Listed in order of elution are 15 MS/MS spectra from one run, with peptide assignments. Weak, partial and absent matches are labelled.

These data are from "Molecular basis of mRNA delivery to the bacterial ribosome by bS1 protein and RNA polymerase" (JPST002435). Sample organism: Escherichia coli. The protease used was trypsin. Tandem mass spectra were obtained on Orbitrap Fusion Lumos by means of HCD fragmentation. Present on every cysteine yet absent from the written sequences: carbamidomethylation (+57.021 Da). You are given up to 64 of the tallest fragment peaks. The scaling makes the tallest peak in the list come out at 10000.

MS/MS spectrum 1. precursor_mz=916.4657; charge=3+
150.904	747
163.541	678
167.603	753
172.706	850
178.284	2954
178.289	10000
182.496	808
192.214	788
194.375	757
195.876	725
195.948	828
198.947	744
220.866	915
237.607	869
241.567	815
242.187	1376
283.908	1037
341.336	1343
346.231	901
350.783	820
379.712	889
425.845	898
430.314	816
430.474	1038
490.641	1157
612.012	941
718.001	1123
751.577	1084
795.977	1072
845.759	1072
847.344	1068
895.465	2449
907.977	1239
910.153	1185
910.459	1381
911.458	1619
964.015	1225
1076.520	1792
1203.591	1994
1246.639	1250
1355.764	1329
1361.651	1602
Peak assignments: 910.459 is p-H2O³⁺, 964.015 is b18²⁺, 1076.520 is y10, 1203.591 is y22²⁺, 1361.651 is y13
ID: NVKPVHQM(+15.99)LHSVGLDALATANDMNR
Chance of being right: 60%
Lower-ranked matches: none close

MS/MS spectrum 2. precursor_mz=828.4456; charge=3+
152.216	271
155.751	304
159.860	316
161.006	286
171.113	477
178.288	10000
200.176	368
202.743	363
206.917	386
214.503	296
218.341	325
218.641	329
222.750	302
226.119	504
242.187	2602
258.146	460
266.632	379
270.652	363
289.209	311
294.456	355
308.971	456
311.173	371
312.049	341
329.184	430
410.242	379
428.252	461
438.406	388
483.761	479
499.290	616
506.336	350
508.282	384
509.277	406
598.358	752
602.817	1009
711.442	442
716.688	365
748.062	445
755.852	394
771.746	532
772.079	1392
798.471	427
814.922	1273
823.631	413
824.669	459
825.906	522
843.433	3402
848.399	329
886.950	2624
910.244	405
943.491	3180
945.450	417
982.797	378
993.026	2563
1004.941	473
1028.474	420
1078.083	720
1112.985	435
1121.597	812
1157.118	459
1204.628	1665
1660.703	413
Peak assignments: none
ID: no peptide assigned

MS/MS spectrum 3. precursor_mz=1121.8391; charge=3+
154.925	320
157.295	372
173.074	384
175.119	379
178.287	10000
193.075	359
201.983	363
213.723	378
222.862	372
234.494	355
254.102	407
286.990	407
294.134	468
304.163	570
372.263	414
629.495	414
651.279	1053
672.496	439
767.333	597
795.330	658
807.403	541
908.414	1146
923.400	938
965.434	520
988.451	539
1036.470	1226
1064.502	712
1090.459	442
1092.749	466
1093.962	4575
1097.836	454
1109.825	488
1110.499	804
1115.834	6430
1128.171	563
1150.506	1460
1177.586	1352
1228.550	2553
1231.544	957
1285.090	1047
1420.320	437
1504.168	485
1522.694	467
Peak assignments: 175.119 is y1, 304.163 is y2, 651.279 is y5, 767.333 is a7, 795.330 is b7, 908.414 is b8, 923.400 is y14²⁺, 965.434 is b9, 988.451 is y8, 1064.502 is b10, 1093.962 is y17²⁺, 1115.834 is p-H2O³⁺, 1150.506 is y18²⁺, 1177.586 is b11, 1228.550 is y20²⁺, 1231.544 is y10, 1285.090 is y21²⁺, 1504.168 is y25²⁺, 1522.694 is y12
ID: EQVGDEHIGVIPEDCYYKDQSHLSMEER
Chance of being right: 90%
Lower-ranked matches: none close

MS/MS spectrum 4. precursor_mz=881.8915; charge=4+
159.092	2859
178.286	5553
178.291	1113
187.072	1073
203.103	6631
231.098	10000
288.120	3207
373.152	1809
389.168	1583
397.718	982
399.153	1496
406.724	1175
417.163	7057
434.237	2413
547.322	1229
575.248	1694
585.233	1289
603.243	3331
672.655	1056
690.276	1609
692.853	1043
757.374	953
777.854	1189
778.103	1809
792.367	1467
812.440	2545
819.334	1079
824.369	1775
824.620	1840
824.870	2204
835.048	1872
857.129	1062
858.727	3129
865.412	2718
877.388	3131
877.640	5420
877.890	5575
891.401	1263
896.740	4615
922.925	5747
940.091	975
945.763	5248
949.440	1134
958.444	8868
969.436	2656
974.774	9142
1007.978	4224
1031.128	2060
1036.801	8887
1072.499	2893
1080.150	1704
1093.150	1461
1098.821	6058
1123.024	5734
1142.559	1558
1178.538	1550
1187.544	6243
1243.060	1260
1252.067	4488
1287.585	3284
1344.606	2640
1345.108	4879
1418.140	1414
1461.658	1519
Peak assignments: 159.092 is imm. W, 187.072 is internal EG, 203.103 is a2, 231.098 is b2, 288.120 is b3, 373.152 is internal GEW, 389.168 is a4, 397.718 is y7-H2O²⁺, 399.153 is b4-H2O, 406.724 is y7²⁺, 417.163 is b4, 434.237 is y4, 547.322 is y5, 575.248 is a5, 585.233 is b5-H2O, 603.243 is b5, 690.276 is b6, 692.853 is y12²⁺, 757.374 is y13²⁺, 812.440 is y7, 819.334 is b7-H2O, 824.369 is y29⁴⁺, 824.620 is y29⁴⁺ isotope, 824.870 is y29⁴⁺ 2nd isotope, 835.048 is y22³⁺, 858.727 is y23³⁺, 865.412 is y15²⁺, 877.388 is p-H2O⁴⁺, 877.640 is p-NH3⁴⁺, 877.890 is p-NH3⁴⁺ isotope, 896.740 is y24³⁺, 922.925 is y16²⁺, 945.763 is y25³⁺, 949.440 is y17-H2O²⁺, 958.444 is y17²⁺, 974.774 is y26³⁺, 1007.978 is y18²⁺, 1036.801 is y27³⁺, 1072.499 is y19²⁺, 1098.821 is y29³⁺, 1123.024 is y20²⁺, 1142.559 is y10, 1178.538 is y21-H2O²⁺, 1187.544 is y21²⁺, 1243.060 is y22-H2O²⁺, 1252.067 is y22²⁺, 1287.585 is y23²⁺, 1344.606 is y24²⁺, 1345.108 is y24²⁺ isotope, 1418.140 is y25²⁺, 1461.658 is y26²⁺
ID: TEGEWSFNAEETEVADSEENKNTDQHLATSR
Chance of being right: 99%
Lower-ranked matches: none close

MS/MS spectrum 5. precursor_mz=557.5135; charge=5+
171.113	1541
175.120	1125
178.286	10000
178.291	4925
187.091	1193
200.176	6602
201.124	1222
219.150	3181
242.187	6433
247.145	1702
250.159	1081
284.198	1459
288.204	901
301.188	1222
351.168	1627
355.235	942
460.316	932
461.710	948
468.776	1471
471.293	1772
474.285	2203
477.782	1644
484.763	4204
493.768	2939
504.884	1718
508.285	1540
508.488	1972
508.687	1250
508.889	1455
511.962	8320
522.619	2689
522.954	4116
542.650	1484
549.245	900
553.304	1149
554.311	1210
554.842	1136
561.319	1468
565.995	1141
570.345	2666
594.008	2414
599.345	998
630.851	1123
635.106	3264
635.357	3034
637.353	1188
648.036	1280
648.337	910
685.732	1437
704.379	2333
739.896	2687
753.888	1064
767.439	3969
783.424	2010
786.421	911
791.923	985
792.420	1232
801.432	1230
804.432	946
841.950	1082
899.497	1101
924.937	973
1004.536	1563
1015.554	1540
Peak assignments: none
ID: no peptide assigned

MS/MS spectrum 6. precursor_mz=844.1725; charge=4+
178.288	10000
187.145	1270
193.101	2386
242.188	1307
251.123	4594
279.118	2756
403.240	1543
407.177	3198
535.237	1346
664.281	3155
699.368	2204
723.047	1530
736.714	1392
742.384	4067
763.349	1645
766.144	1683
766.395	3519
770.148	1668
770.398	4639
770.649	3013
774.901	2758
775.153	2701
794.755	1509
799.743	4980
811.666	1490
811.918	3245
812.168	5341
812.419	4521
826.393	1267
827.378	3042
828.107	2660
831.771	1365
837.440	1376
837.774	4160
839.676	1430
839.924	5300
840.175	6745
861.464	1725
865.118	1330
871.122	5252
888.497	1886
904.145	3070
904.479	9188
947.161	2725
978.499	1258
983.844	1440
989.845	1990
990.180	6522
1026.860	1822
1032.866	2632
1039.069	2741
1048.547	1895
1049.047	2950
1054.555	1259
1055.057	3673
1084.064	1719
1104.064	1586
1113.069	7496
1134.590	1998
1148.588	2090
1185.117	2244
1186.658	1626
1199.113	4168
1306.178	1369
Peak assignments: none
ID: no confident match

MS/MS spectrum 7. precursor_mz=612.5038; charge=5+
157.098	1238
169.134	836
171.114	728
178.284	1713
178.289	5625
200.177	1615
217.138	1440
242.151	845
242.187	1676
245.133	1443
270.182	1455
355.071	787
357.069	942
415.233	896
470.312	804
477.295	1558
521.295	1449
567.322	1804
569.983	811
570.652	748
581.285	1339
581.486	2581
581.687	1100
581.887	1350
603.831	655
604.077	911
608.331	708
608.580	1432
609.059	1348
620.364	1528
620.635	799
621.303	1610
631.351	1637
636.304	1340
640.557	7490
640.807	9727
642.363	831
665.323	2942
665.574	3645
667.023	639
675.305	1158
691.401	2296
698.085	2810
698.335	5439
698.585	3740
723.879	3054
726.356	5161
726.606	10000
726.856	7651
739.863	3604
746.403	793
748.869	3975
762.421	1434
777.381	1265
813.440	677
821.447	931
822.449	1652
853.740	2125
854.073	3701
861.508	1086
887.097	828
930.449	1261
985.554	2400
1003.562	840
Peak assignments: 157.098 is b2, 242.187 is a3, 270.182 is b3, 581.285 is y24⁵⁺, 581.486 is y24⁵⁺ isotope, 581.687 is y24⁵⁺ 2nd isotope, 581.887 is y24⁵⁺ 3rd isotope, 620.635 is y15³⁺, 675.305 is y10²⁺, 853.740 is y21³⁺, 854.073 is y21³⁺ isotope, 930.449 is y15²⁺
ID: GVLMVPGHNFFPGLDKPWPHTHQCMR
Chance of being right: 30%
Lower-ranked matches: none close

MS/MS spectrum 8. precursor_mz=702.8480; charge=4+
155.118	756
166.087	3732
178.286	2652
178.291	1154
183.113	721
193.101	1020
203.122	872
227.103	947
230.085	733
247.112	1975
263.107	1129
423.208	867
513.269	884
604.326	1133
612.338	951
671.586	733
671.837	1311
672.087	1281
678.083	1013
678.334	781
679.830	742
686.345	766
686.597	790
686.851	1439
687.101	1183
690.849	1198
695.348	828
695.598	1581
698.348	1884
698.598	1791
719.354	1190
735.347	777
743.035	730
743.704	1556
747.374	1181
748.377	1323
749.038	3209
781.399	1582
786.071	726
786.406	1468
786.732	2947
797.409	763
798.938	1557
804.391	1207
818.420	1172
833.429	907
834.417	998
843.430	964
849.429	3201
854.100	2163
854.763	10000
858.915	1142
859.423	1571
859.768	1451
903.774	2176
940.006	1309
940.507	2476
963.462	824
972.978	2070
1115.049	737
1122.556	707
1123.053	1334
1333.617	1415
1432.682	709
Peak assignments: 183.113 is b2-CH4SO, 247.112 is b2, 678.083 is y25⁴⁺, 678.334 is b7, 686.851 is p-CH4SO⁴⁺, 687.101 is p-CH4SO⁴⁺ isotope, 695.348 is y12-NH3²⁺, 698.348 is p-H2O⁴⁺, 698.598 is p-NH3⁴⁺, 735.347 is y6, 749.038 is y21³⁺, 786.732 is y22³⁺, 834.417 is y7, 854.763 is y24³⁺, 859.423 is b17²⁺, 903.774 is y25³⁺, 963.462 is y8, 1123.053 is y21²⁺
ID: VM(+15.99)GFIGGTSDRPAPISDKEVDAIM(+15.99)NR
Chance of being right: 90%
Lower-ranked matches: none close

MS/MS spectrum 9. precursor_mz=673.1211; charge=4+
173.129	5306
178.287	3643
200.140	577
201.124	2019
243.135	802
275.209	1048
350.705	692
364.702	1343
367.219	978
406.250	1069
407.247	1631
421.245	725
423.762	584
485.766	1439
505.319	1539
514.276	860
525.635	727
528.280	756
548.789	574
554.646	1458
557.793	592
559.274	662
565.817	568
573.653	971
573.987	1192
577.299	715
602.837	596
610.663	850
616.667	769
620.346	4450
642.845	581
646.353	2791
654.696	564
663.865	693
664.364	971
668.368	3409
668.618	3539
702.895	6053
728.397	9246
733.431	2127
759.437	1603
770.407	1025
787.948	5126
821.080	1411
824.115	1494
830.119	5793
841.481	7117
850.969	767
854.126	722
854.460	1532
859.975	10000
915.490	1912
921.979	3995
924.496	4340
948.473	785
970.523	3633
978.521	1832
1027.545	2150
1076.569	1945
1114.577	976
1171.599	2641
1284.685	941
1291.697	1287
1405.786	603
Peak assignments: none
ID: unassigned

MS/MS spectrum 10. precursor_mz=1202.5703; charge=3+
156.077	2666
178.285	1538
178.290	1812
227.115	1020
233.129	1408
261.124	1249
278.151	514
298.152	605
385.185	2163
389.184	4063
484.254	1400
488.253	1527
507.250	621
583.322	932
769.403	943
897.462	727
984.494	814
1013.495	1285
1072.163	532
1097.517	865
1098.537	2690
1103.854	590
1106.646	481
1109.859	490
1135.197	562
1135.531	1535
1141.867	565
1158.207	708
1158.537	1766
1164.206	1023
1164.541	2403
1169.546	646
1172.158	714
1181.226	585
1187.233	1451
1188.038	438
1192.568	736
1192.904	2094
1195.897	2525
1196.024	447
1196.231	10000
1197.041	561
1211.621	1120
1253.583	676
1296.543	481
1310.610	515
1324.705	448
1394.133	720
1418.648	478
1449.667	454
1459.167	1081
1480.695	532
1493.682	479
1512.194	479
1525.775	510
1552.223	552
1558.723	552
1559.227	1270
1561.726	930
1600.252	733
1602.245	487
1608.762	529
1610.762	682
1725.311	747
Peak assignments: none
ID: no peptide assigned

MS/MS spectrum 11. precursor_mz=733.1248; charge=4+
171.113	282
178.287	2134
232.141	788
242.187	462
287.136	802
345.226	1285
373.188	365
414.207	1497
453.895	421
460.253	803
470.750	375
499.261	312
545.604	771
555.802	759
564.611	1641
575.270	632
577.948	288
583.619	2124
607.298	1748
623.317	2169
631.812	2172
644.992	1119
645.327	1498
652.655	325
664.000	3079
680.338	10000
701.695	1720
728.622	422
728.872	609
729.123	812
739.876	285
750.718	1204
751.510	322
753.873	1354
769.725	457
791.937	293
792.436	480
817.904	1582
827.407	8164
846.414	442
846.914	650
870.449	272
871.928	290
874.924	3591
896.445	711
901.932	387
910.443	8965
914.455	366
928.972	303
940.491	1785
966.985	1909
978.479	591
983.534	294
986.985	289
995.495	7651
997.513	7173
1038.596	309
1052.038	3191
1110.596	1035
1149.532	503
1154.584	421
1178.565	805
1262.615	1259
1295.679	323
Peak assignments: 171.113 is internal LG, 232.141 is y2, 345.226 is y3, 373.188 is internal PFQ, 414.207 is y7²⁺, 453.895 is b12³⁺, 460.253 is y4, 470.750 is y8²⁺, 499.261 is y9²⁺, 545.604 is b14³⁺, 555.802 is y10²⁺, 564.611 is b15³⁺, 575.270 is b10²⁺, 583.619 is b16³⁺, 607.298 is b17³⁺, 623.317 is y5, 631.812 is b11²⁺, 644.992 is b18³⁺, 645.327 is b18³⁺ isotope, 664.000 is b19³⁺, 680.338 is y6, 701.695 is b20³⁺, 728.622 is p-H2O⁴⁺, 728.872 is p-NH3⁴⁺, 729.123 is p-NH3⁴⁺ isotope, 750.718 is b21³⁺, 753.873 is b13²⁺, 769.725 is b22³⁺, 817.904 is b14²⁺, 827.407 is y7, 846.414 is b15²⁺, 846.914 is b15²⁺ isotope, 874.924 is b16²⁺, 901.932 is b17-NH3²⁺, 910.443 is b17²⁺, 940.491 is y8, 966.985 is b18²⁺, 986.985 is b19-NH3²⁺, 995.495 is b19²⁺, 997.513 is y9, 1052.038 is b20²⁺, 1110.596 is y10, 1149.532 is b10, 1262.615 is b11, 1295.679 is y13
ID: ADIRPTHNEDLPFQGGALGLFGYDLGR
Chance of being right: 99%
Lower-ranked matches: none close

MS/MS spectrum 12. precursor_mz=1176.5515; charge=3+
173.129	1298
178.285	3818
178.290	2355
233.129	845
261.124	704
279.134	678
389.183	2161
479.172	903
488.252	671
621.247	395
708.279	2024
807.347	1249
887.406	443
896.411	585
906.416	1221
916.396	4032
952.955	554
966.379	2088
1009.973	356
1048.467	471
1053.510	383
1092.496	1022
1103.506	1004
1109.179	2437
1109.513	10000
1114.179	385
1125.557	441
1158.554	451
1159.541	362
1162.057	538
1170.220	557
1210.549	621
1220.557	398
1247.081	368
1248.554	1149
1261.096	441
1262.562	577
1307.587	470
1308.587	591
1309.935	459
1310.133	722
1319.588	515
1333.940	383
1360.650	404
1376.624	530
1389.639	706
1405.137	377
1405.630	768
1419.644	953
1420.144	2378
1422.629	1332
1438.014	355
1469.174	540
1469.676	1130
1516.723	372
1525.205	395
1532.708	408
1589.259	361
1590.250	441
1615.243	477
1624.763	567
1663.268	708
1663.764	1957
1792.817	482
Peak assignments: none
ID: none found

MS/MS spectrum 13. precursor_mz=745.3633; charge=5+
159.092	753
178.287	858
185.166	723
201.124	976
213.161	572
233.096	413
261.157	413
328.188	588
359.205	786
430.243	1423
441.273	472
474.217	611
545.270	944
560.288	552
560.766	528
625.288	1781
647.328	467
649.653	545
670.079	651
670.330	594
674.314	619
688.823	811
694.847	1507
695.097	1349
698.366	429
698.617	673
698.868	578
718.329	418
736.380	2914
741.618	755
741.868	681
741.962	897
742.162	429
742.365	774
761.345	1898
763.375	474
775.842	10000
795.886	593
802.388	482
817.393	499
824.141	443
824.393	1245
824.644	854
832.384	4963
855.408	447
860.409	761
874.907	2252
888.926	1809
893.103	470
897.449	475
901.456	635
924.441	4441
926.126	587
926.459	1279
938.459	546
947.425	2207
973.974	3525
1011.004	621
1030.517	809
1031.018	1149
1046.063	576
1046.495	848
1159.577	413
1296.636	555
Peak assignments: 159.092 is imm. W, 185.166 is internal LV-CO, 213.161 is internal LV, 359.205 is y3, 430.243 is y4, 441.273 is internal DLLV, 474.217 is y8²⁺, 545.270 is y5, 560.766 is b9²⁺, 625.288 is b10²⁺, 647.328 is b5, 649.653 is y17³⁺, 674.314 is y6, 718.329 is b11²⁺, 741.962 is p-NH3⁵⁺, 742.162 is p-NH3⁵⁺ isotope, 742.365 is p-NH3⁵⁺ 2nd isotope, 761.345 is y7, 775.842 is b12²⁺, 817.393 is y14²⁺, 832.384 is b13²⁺, 855.408 is b21³⁺, 874.907 is y15²⁺, 888.926 is b14²⁺, 893.103 is b22³⁺, 924.441 is y16²⁺, 926.126 is b23³⁺, 926.459 is b23³⁺ isotope, 938.459 is b15²⁺, 947.425 is y8, 973.974 is y17²⁺, 1030.517 is y18²⁺, 1031.018 is y18²⁺ isotope, 1046.495 is y9, 1159.577 is y10, 1296.636 is y11
ID: (-17.03)-QRLEHLCEAEWDLLVVDEAHHLVWSEDAPSR
Chance of being right: 99%
Lower-ranked matches: none close

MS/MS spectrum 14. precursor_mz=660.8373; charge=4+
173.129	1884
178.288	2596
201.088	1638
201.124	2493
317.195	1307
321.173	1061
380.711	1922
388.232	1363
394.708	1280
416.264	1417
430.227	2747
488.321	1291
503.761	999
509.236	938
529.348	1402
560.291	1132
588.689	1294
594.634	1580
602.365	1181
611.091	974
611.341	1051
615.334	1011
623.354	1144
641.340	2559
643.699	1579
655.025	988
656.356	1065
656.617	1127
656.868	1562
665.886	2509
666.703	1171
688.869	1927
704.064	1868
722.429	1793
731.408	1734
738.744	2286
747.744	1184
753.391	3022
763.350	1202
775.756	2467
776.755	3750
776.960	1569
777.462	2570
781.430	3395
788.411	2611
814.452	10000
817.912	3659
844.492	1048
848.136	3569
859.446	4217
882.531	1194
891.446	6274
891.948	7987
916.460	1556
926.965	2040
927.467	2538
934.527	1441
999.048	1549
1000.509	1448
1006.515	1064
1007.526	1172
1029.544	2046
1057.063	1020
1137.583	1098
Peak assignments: 321.173 is b5²⁺, 394.708 is b6²⁺, 430.227 is b7²⁺, 503.761 is b8²⁺, 594.634 is y15³⁺, 615.334 is y11²⁺, 641.340 is b5, 656.868 is y12-CH4SO²⁺, 688.869 is y12²⁺, 753.391 is y13²⁺, 788.411 is b6, 817.912 is y14²⁺, 859.446 is b7, 891.446 is y15²⁺, 891.948 is y15²⁺ isotope, 916.460 is y8, 926.965 is y16²⁺, 927.467 is y16²⁺ isotope, 1000.509 is y17²⁺, 1006.515 is b8, 1007.526 is b8 isotope, 1029.544 is y9
ID: LRQDQFAFEEFTVLDTVIM(+15.99)GHK
Chance of being right: 90%
Lower-ranked matches: none close

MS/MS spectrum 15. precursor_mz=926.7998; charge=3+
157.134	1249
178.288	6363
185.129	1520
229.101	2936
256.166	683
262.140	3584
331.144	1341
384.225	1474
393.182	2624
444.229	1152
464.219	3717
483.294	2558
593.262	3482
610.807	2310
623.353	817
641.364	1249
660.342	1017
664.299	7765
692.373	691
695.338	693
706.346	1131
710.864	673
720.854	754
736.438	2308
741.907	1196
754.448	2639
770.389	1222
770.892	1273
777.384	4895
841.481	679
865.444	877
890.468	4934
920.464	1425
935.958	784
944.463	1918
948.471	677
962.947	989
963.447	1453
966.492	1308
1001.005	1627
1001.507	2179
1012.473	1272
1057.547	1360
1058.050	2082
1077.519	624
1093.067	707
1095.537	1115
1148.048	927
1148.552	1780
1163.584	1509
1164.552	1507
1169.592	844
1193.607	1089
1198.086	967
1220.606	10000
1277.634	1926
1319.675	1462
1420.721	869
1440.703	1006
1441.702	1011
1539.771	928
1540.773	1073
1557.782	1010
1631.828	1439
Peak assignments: 695.338 is y5, 865.444 is y7, 962.947 is y16²⁺, 963.447 is y16²⁺ isotope, 966.492 is y8, 1077.519 is y9-H2O, 1095.537 is y9
ID: IDLLLASQPLAECCVETGIDYEIR
Chance of being right: 60%
Lower-ranked matches: none close